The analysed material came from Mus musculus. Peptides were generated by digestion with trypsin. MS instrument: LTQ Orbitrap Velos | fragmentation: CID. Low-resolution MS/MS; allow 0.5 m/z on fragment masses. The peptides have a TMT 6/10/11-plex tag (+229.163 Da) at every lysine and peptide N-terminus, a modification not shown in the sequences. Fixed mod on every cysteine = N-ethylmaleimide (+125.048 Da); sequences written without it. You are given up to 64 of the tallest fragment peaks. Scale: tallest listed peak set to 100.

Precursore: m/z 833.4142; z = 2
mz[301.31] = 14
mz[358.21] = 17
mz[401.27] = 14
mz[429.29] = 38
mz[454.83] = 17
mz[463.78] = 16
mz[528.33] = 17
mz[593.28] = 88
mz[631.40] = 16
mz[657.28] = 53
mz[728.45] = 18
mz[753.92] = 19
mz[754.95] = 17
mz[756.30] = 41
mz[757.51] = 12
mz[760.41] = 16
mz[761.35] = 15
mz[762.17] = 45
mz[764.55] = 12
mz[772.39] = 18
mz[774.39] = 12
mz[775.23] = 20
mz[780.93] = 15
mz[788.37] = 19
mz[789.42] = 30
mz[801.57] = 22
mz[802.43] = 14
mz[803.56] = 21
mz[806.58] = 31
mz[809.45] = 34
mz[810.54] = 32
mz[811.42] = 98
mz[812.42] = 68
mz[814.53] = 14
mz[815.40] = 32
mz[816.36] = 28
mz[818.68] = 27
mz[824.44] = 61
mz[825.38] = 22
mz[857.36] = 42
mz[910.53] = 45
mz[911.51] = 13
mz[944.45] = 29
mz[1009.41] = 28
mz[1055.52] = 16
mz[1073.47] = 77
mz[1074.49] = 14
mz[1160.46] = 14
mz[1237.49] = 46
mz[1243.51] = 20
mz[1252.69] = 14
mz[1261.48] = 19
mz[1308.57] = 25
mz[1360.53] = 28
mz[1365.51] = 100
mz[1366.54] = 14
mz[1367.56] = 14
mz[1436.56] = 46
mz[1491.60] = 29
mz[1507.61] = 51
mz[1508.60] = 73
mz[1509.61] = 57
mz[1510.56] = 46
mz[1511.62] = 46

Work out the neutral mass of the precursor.
1664.814 Da, where the mass equals 2 times (m/z − 1.00728).

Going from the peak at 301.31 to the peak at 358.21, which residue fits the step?
Delta = 56.90; match: glycine (G) (residue mass 57.02).

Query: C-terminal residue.
Arginine (R).

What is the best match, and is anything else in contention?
{"AGACVTSESTVMR": "99%"}

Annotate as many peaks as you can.
301.31 (b1), 358.21 (b2), 401.27 (a3), 429.29 (b3), 593.28 (y5), 657.28 (b4), 728.45 (a5), 756.30 (b5), 809.45 (y7), 824.44 (precursor-H2O++), 857.36 (b6), 910.53 (y8), 911.51 (y8 M+1), 944.45 (b7), 1009.41 (y9), 1055.52 (b8-H2O), 1073.47 (b8), 1074.49 (b8 M+1), 1160.46 (b9), 1237.49 (y10), 1243.51 (b10-H2O), 1261.48 (b10), 1308.57 (y11), 1360.53 (b11), 1365.51 (y12), 1366.54 (y12 M+1), 1491.60 (b12)

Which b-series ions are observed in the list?
b1, b2, b3, b4, b5, b6, b7, b8, b9, b10, b11 and b12.

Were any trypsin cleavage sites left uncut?
Count: 0.